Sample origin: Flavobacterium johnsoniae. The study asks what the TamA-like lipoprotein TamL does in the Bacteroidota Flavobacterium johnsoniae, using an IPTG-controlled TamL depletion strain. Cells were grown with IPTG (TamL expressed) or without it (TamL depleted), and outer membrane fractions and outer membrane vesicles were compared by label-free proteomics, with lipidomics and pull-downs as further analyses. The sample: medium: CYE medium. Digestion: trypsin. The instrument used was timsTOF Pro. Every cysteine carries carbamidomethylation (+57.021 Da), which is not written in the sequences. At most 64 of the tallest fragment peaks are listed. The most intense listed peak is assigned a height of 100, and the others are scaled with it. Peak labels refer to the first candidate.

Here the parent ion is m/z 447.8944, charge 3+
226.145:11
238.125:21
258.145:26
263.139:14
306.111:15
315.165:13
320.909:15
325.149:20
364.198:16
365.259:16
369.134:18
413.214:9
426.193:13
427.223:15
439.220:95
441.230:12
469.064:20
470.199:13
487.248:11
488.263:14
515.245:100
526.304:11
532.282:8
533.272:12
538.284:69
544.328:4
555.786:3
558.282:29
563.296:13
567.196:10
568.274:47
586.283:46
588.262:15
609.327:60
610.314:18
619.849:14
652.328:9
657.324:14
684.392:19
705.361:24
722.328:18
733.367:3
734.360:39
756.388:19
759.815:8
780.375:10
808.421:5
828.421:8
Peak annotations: y2-H2O at 258.145; int(VY) at 263.139; b3 at 315.165; b4-H2O at 426.193; y3 at 439.220; y8-NH3++ at 441.230; a5 at 487.248; b5 at 515.245; y4 at 538.284; b6-H2O at 568.274; b6 at 586.283; y5 at 609.327; y6 at 756.388
Match: KGEEAAFAVYEK (confidence 99%)
Mods: none
Elemental formula: C61H92N14O20
Calculated mass: 1340.6612 Da
Mass error: +0.1 ppm
Matched intensity: 51%
Backbone bonds with an ion: 6 of 11